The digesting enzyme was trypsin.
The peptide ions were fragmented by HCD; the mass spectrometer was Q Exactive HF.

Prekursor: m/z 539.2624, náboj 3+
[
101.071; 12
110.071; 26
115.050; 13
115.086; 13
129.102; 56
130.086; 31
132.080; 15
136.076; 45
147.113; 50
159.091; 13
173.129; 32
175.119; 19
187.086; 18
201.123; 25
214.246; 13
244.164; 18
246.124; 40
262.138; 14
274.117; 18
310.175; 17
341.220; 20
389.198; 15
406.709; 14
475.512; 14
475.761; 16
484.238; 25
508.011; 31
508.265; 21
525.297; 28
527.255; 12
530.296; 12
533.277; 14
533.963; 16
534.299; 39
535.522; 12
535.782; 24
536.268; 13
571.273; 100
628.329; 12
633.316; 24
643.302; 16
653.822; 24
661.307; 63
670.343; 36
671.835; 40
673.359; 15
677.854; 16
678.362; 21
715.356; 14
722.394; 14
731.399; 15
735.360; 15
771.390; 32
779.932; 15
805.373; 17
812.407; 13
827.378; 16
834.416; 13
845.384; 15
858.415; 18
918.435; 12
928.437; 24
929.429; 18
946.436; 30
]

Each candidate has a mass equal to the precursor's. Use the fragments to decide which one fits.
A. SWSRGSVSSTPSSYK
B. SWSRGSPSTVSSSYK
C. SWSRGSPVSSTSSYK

B
For the b and y ions, the match counts are 7 for A, 13 for B and 8 for C.

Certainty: firm
Peak assignments: y1-H2O = 129.102; y1-NH3 = 130.086; imm. Y = 136.076; y1 = 147.113; imm. W = 159.091; int(TV-CO) = 173.129; int(TV) = 201.123; a2 = 246.124; b2 = 274.117; y2 = 310.175; y4 = 484.238; y5 = 571.273; y12^2+ = 628.329; a6 = 633.316; b6-H2O = 643.302; b6 = 661.307; y6 = 670.343; y13^2+ = 671.835; y7 = 771.390; b8-H2O = 827.378; b8 = 845.384; y8 = 858.415; b9-H2O = 928.437; b9-NH3 = 929.429; b9 = 946.436